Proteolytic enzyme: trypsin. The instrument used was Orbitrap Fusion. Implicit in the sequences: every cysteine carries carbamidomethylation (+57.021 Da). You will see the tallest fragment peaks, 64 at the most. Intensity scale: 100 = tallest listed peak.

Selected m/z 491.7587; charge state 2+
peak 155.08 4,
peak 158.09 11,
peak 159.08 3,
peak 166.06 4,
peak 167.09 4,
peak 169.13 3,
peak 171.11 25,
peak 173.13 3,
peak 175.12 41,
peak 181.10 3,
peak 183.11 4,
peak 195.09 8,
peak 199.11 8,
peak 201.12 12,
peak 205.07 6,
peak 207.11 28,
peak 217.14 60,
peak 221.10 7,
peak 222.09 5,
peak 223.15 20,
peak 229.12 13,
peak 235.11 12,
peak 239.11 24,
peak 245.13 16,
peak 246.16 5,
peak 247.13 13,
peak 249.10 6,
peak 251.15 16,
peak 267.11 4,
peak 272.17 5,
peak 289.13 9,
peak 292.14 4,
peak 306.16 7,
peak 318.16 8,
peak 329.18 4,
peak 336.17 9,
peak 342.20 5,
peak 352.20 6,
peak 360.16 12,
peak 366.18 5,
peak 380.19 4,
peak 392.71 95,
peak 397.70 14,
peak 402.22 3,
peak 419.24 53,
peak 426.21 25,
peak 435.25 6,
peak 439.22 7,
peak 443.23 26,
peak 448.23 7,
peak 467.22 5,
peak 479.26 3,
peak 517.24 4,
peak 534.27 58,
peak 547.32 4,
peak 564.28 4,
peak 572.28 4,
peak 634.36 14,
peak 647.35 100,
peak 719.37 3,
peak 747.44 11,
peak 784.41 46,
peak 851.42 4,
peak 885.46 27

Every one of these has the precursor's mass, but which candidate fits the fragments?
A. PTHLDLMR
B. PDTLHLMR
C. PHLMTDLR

Candidate A, PTHLDLMR. b and y ions with a match: 12 for A, 6 for B and 3 for C.

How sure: firm
Marked peaks: 158.09 is y1-NH3; 171.11 is a2; 175.12 is y1; 181.10 is b2-H2O; 199.11 is b2; 201.12 is internal LD-CO; 217.14 is internal LM-CO; 221.10 is internal TH-H2O; 223.15 is internal HL-CO; 229.12 is internal LD; 239.11 is internal TH; 245.13 is internal LM; 251.15 is internal HL; 289.13 is y2-NH3; 306.16 is y2; 318.16 is b3-H2O; 336.17 is b3; 342.20 is internal LDL; 352.20 is internal THL; 360.16 is internal DLM; 366.18 is internal HLD; 392.71 is y6 2+; 402.22 is y3-NH3; 419.24 is y3; 443.23 is y7 2+; 467.22 is internal THLD; 479.26 is internal HLDL; 517.24 is y4-NH3; 534.27 is y4; 564.28 is b5; 647.35 is y5; 784.41 is y6; 885.46 is y7